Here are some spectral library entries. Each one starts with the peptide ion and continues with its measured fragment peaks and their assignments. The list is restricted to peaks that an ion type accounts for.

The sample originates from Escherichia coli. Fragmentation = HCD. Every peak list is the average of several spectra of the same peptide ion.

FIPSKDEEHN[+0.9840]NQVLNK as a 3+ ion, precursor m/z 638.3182
101.071 8 imm. Q
102.055 7 imm. E
110.071 100 imm. H
120.081 97 imm. F
129.102 73 y1-H2O
130.087 32 y1-NH3
147.113 41 y1
157.097 13 internal PS-CO
185.092 9 internal PS
216.135 9 internal SK
233.165 82 a2
243.110 6 internal NQ
244.129 14 y2-NH3
261.156 43 b2
313.187 6 internal PSK
374.240 18 y3
428.216 10 internal PSKD
473.311 5 y4
557.256 6 internal PSKDE
686.300 7 internal PSKDEE
715.414 8 y6
778.370 6 y13++
778.878 6 y13++ iso1
826.897 6 b14++
830.430 8 y7
967.500 6 y8
ID confidence: 90%
Competing matches: FIPSKDEEHNN[+0.9840]QVLNK [5%]

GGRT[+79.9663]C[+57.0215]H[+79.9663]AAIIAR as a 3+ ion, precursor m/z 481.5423
110.072 81 imm. H
112.087 7 imm. R-NH3
158.092 6 y1-NH3
175.119 31 y1
229.130 10 y2-NH3
246.156 14 y2
271.151 7 b3
342.214 5 y3-NH3
354.189 8 b4-H3PO4
359.240 40 y3
366.126 13 b6-H3PO4++
401.644 9 b7-H3PO4++
437.163 8 b8-H3PO4++
448.883 8 precursor-H3PO4+++
472.324 51 y4
514.219 11 b5-H3PO4
543.361 100 y5
614.398 58 y6
ID confidence: 99%